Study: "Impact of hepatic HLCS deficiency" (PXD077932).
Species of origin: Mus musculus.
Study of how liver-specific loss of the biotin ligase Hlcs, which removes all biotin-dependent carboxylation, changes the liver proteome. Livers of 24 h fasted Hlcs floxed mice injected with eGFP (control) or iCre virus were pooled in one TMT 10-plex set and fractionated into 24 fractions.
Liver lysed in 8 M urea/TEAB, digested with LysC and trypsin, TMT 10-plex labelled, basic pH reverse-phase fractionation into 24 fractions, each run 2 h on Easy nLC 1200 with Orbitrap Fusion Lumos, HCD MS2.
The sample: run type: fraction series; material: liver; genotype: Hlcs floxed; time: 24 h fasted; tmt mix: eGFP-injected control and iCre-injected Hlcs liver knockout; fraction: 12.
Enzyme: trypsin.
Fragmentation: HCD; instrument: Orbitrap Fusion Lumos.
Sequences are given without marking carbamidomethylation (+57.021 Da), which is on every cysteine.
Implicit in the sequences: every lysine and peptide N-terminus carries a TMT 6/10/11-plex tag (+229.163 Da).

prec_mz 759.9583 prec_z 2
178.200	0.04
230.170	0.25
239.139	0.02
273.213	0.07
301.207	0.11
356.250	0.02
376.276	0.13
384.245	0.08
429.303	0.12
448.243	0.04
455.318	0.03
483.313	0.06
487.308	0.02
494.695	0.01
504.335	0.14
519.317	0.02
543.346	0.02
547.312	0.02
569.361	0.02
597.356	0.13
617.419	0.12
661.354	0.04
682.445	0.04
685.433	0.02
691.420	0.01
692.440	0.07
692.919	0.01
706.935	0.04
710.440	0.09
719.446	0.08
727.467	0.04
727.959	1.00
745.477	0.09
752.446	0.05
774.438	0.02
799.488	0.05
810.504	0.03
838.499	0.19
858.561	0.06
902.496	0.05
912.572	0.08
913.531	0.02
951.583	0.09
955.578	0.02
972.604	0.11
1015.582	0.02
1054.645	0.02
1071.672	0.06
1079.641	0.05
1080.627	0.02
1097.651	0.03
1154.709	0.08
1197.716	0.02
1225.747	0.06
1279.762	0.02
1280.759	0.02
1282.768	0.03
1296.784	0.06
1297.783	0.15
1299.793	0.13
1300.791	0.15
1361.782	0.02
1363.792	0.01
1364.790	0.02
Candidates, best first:
  AM(+15.99)VNLQIQK - 99%
Modifications: oxidation on M2
Theoretical neutral mass: 1517.9005 Da
Mass error: +1.0 ppm
Explained intensity: 68%
Cleavages seen: 8 of 8
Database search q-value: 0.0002
Species: Mus musculus
Observed mass: 1517.902 Da
Peaks accounted for: 230.170 [intact tag]; 273.213 [a1+]; 301.207 [b1+]; 376.276 [y1+]; 384.245 [b2-CH4SO+]; 448.243 [b2+]; 483.313 [b3-CH4SO+]; 487.308 [y2-NH3+]; 504.335 [y2+]; 519.317 [a3+]; 547.312 [b3+]; 597.356 [b4-CH4SO+]; 617.419 [y3+]; 661.354 [b4+]; 710.440 [b5-CH4SO+]; 727.467 [y4-H2O+]; 727.959 [p-CH4SO++]; 745.477 [y4+]; 774.438 [b5+]; 838.499 [b6-CH4SO+]; 858.561 [y5+]; 902.496 [b6+]; 951.583 [b7-CH4SO+]; 955.578 [y6-NH3+]; 972.604 [y6+]; 1015.582 [b7+]; 1054.645 [y7-NH3+]; 1071.672 [y7+]; 1079.641 [b8-CH4SO+]; 1154.709 [y8-CH4SO+]